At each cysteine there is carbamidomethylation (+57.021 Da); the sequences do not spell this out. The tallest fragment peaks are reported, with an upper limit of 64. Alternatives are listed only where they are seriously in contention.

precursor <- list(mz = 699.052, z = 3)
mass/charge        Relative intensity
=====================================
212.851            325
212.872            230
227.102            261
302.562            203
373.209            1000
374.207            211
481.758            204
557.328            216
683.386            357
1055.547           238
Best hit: VRGAIADASVDVAELAALPEK
ID confidence: 60%
Matched peaks:
373.209	y3
683.386	b7
227.102	PE internal
1055.547	b11
557.328	y5

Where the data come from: The sample derives from Microbacterium sp. Recorded for this sample: strain: Viu2A. The digest was prepared with trypsin. The instrument was Q Exactive HF.